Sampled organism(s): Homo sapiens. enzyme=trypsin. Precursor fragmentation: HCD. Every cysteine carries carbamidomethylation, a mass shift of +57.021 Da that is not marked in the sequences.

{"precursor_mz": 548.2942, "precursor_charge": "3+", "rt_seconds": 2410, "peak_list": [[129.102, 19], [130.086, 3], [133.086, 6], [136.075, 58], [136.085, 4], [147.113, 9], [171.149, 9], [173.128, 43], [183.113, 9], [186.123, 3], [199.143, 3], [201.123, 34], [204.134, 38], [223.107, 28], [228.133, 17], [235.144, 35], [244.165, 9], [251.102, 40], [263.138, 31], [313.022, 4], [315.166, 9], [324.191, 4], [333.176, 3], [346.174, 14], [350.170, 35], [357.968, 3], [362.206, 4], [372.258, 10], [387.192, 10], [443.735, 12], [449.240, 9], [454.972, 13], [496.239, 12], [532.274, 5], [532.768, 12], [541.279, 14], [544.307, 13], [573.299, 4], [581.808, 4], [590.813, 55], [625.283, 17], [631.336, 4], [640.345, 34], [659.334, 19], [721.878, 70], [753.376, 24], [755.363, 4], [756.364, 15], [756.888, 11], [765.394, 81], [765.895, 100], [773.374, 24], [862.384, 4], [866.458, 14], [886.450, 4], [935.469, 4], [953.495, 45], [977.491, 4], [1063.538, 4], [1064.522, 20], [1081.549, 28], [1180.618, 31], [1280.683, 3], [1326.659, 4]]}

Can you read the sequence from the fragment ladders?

The precursor has m/z 548.2942 and charge 3+, which gives a neutral mass of 1641.861 Da.

y fragments, read from the C-terminus, starting with one water and one proton (19.018):
y1 147.113: +128.095 = K
y2 204.134: +57.021 = G
y3 333.176: +129.042 = E
y4 496.239: +163.063 = Y
y5 625.283: +129.044 = E
y6 753.376: +128.093 = K
y7 866.458: +113.082 = L/I
y8 953.495: +87.037 = S
y9 1081.549: +128.054 = Q
y10 1180.618: +99.069 = V
Going from the last y ion to the whole peptide (MH+): 462.25 = a gap, not read here

Reading, N- to C-terminus: [462.25]VQSLKEYEGK (unresolved stretches are given as masses). Any L could be I.

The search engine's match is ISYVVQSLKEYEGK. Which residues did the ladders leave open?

The gap of 462.25 is ISYV, calculated 462.248.
Calculated mass 1641.861 Da; observed 1641.861 Da.

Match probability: 0.99
Annotated peaks: 147.113 is y1+ | 204.134 is y2+ | 333.176 is y3+ | 496.239 is y4+ | 625.283 is y5+ | 753.376 is y6+ | 866.458 is y7+ | 953.495 is y8+ | 1081.549 is y9+ | 541.279 is y9++ | 1180.618 is y10+ | 590.813 is y10++ | 640.345 is y11++ | 721.878 is y12++ | 765.394 is y13++ | 201.123 is b2+ | 129.102 is y1-H2O+ | 130.086 is y1-NH3+ | 186.123 is y2-H2O+ | 315.166 is y3-H2O+ | 1063.538 is y9-H2O+ | 1064.522 is y9-NH3+ | 532.274 is y9-H2O++ | 532.768 is y9-NH3++ | 581.808 is y10-H2O++ | 631.336 is y11-H2O++ | 756.888 is y13-NH3++ | 183.113 is b2-H2O+ | 346.174 is b3-H2O+ | 544.307 is b5-H2O+ | 173.128 is a2+ | 171.149 is int(VV-CO) | 199.143 is int(VV) | 223.107 is int(SY-CO) | 228.133 is int(VQ) | 235.144 is int(YV-CO) | 251.102 is int(SY) | 263.138 is int(YV) | 350.170 is int(SYV) | 362.206 is int(YVV) | 449.240 is int(SYVV) | 136.075 is immonium Y | 765.895 is y13++ isotope